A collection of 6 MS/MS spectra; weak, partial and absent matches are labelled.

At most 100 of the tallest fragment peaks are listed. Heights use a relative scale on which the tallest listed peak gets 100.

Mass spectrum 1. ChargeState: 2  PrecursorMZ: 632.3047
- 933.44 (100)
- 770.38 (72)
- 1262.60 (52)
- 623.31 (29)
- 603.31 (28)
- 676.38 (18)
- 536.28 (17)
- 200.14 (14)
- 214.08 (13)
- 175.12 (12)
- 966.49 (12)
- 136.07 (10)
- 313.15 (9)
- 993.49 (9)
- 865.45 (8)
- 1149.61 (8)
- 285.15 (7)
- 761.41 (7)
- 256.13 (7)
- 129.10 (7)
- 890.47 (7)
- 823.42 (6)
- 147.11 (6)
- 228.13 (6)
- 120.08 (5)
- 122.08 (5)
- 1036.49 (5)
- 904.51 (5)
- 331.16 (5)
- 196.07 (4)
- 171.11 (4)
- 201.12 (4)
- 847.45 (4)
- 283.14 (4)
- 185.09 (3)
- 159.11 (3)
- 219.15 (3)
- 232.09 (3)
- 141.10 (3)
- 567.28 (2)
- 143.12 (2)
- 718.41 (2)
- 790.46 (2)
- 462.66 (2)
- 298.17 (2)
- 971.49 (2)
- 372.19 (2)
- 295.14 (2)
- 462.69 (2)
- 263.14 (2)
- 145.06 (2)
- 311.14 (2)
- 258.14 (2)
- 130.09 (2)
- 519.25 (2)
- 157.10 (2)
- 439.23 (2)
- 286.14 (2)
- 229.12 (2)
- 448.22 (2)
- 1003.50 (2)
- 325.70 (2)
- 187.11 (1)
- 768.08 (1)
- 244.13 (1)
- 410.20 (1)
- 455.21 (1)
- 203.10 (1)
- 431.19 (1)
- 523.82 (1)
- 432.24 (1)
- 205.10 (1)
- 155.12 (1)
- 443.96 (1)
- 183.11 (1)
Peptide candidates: {"GSSVYFSPTYR": "secure, 99%"}
Mass error: +1.3 ppm; Bonds covered: 8 of 10; Order not shown by the fragments: G1-S2, T9-Y10
Ions assigned: 120.08 -> immonium F | 136.07 -> immonium Y | 145.06 -> b2+ | 157.10 -> SP-CO internal | 159.11 -> SV-CO internal | 175.12 -> y1+ | 185.09 -> SP internal | 187.11 -> SV internal | 214.08 -> b3-H2O+ | 232.09 -> b3+ | 263.14 -> VY internal | 283.14 -> YF-CO internal | 286.14 -> SPT internal | 311.14 -> YF internal | 313.15 -> b4-H2O+ | 331.16 -> b4+ | 439.23 -> y3+ | 519.25 -> y4-NH3+ | 536.28 -> y4+ | 623.31 -> y5+ | 770.38 -> y6+ | 933.44 -> y7+

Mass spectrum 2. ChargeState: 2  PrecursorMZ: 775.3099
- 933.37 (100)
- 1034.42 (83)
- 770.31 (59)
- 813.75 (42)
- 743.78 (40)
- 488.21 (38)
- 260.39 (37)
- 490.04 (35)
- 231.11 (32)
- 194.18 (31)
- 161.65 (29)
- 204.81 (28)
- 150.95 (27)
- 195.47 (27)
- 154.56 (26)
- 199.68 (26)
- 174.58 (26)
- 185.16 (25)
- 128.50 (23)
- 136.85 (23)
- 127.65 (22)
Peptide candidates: {"EEAADTYDSFDMR": "probable, 90%"}
Mass error: +0.9 ppm; Bonds covered: 3 of 12; Order not shown by the fragments: E1-D5, D8-R13
Ions assigned: 770.31 -> y6+ | 933.37 -> y7+ | 1034.42 -> y8+

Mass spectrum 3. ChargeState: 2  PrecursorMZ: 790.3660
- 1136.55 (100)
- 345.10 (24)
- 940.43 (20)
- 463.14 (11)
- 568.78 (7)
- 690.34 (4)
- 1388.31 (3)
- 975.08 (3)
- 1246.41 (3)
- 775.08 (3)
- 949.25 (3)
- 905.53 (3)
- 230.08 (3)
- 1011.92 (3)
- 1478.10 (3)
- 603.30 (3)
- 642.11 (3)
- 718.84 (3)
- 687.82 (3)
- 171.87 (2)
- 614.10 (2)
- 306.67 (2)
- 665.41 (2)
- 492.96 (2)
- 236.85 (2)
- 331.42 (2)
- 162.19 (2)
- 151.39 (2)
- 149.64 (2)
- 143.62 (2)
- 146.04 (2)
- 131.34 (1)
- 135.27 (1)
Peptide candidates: {"DNDVPVSYSGSGGPTK": "probable, 90%"}
Mass error: +0.8 ppm; Bonds covered: 5 of 15; Order not shown by the fragments: D1-N2, P5-V6, S7-Y8, S9-K16
Ions assigned: 230.08 -> b2+ | 345.10 -> b3+ | 568.78 -> y12++ | 690.34 -> y8+ | 940.43 -> y10+ | 1136.55 -> y12+

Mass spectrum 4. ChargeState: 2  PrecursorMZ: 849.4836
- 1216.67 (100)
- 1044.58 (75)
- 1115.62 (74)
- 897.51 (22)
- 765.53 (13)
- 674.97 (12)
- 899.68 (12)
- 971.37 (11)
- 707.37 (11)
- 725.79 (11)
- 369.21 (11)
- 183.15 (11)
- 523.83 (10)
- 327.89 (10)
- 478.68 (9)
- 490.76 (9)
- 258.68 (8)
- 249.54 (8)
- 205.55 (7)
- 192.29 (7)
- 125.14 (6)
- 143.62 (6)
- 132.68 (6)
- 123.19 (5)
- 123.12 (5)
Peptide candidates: {"GPITITAFGDVLQLPR": "probable, 90%"}
Mass error: +0.8 ppm; Bonds covered: 5 of 15; Order not shown by the fragments: G1-T4, G9-R16
Ions assigned: 369.21 -> b4+ | 897.51 -> y8+ | 1044.58 -> y9+ | 1115.62 -> y10+ | 1216.67 -> y11+

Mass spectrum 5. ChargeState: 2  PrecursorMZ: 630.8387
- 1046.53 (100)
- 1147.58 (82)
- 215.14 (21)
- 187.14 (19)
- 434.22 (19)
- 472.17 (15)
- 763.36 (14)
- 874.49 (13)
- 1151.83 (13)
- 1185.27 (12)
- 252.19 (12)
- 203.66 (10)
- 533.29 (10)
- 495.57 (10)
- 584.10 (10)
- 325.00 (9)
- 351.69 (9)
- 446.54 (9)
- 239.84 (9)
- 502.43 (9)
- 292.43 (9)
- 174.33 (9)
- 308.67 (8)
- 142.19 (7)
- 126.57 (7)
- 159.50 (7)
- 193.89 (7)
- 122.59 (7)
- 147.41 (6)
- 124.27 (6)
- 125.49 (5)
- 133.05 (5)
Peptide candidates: {"ITGDLEVVSAEK": "probable, 90%"}
Mass error: +1.5 ppm; Bonds covered: 5 of 11; Order not shown by the fragments: G3-D4, L5-V7, S9-K12
Ions assigned: 187.14 -> a2+ | 215.14 -> b2+ | 434.22 -> y4+ | 533.29 -> y5+ | 874.49 -> y8+ | 1046.53 -> y10+ | 1147.58 -> y11+

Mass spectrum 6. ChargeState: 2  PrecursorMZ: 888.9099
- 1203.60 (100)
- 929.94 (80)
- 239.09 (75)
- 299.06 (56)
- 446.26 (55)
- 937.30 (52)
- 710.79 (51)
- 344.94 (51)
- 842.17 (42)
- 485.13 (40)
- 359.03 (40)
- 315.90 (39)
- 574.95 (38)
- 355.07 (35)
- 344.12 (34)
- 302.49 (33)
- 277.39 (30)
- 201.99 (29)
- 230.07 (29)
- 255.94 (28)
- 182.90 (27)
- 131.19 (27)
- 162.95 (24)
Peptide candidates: {"NDNTESESLSVVEEPK": "uncertain, 60%", "other": "uncertain, 40%"}
Ions assigned: 230.07 -> b2+ | 344.12 -> b3+ | 1203.60 -> y11+

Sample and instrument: Sampled organism(s): Arabidopsis thaliana. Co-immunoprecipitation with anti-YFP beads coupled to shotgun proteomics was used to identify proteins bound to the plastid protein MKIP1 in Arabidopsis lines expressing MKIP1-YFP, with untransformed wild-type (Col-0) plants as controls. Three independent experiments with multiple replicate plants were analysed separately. Proteolysis was carried out with trypsin. Acquired on Q Exactive. Fragment m/z values are singly charged equivalents where a charge could be assigned, and as recorded otherwise.